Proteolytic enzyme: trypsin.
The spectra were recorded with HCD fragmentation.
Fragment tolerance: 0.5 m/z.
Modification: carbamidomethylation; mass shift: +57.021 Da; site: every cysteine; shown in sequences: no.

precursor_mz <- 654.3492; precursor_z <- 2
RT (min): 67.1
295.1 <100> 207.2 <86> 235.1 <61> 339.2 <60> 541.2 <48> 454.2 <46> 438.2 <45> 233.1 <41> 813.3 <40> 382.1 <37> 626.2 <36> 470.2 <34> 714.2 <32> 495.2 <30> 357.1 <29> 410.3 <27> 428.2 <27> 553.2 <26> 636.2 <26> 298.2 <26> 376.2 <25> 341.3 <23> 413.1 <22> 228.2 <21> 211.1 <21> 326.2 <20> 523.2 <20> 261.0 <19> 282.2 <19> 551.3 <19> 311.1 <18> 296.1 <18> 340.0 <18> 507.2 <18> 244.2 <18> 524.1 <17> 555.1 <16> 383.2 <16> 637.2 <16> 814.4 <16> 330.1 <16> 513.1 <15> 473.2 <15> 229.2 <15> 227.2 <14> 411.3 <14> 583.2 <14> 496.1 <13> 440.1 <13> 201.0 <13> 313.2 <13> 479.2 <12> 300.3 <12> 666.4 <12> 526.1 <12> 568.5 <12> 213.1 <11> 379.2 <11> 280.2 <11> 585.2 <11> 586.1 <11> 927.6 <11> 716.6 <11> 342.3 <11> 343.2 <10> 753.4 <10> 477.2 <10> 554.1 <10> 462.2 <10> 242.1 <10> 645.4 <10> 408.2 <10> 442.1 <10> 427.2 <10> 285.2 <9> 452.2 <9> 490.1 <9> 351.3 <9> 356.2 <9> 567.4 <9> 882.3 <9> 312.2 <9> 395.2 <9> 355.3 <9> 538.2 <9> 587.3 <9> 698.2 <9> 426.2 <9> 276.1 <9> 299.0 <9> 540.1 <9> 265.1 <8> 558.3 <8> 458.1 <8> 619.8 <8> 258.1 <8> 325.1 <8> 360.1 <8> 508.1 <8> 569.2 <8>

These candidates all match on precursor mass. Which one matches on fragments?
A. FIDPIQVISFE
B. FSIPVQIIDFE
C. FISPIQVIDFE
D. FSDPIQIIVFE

Candidate A.

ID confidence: 0.99
Explained peaks: 295.1 [y2 +FE]; 382.1 [y3 +S]; 495.2 [y4 +I]; 261.0 [b2 +FI]; 376.2 [b3 +D]; 473.2 [b4 +P]; 714.2 [b6 +IQ]; 813.3 [b7 +V]; 477.2 [y4-H2O]; 233.1 [a2]; 645.4 [p-H2O++]; 496.1 [y4 isotope]; 814.4 [b7 isotope]